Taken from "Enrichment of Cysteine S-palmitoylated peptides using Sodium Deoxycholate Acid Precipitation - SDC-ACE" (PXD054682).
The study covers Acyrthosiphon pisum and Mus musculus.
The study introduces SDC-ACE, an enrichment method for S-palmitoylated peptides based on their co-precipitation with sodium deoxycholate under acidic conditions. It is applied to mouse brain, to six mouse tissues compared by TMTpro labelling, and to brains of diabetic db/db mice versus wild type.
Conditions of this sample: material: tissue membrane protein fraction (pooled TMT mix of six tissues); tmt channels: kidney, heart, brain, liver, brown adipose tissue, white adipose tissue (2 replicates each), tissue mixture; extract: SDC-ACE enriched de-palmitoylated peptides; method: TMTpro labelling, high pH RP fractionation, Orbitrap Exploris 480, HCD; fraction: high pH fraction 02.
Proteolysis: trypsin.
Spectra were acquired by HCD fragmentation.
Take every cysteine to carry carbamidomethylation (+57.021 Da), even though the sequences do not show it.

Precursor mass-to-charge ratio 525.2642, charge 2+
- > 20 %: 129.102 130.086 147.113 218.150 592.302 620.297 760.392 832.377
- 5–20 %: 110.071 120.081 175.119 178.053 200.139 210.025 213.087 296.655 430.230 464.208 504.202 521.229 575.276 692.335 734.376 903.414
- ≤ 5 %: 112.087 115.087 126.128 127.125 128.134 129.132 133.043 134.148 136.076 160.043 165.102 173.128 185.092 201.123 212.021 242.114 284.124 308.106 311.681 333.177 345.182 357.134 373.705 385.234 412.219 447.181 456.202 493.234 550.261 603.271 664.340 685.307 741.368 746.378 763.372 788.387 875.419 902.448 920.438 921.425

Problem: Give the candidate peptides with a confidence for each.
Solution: FCRGVPDAK
Confidence: secure

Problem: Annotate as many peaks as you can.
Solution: imm. R-NH3 112.087 | imm. F 120.081 | y1-H2O 129.102 | y1-NH3 130.086 | imm. C(cam) 133.043 | y1 147.113 | internal-PD-CO 185.092 | y2-H2O 200.139 | y2-NH3 201.123 | internal-PD 213.087 | y2 218.150 | internal-PDA 284.124 | b2 308.106 | y3 333.177 | y4-H2O 412.219 | y4 430.230 | b3-NH3 447.181 | b3 464.208 | a4 493.234 | b4-NH3 504.202 | b4 521.229 | a5 592.302 | b5-NH3 603.271 | b5 620.297 | b7 832.377 | a8 875.419 | y8 902.448 | b8 903.414

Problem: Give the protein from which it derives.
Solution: Large ribosomal subunit protein uL16-like (Rpl10l, P86048, Mus musculus), residues 22 to 30; it is shared, with other genes numbering 1.